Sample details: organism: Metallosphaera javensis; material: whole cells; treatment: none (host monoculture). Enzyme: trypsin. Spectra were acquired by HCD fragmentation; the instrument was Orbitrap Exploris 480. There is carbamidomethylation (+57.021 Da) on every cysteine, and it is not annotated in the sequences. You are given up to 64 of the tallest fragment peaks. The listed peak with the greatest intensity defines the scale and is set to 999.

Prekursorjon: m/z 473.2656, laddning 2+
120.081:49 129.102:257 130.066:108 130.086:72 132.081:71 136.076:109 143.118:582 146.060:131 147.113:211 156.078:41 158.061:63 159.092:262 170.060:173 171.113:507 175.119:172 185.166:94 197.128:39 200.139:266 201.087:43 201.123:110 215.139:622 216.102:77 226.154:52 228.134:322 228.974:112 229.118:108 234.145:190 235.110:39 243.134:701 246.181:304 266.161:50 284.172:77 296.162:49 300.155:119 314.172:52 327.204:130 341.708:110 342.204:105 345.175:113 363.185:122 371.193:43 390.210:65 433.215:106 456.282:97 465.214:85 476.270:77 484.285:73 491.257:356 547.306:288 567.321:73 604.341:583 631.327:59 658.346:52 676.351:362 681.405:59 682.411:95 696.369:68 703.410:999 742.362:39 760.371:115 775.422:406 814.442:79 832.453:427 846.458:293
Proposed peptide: VAVEALESK - very strong
Molecular formula: C41H72N10O15
Calculated mass: 944.5179 Da
Explained intensity: 32%
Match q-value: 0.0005
Annotation: 129.102 is y1-H2O, 130.086 is y1-NH3, 143.118 is a2, 147.113 is y1, 171.113 is b2, 234.145 is y2, 296.162 is internal EAL-H2O, 300.155 is internal AVE, 314.172 is internal EAL, 345.175 is y3-H2O, 363.185 is y3, 371.193 is internal AVEA, 476.270 is y4, 547.306 is y5, 658.346 is y6-H2O, 676.351 is y6, 775.422 is y7, 846.458 is y8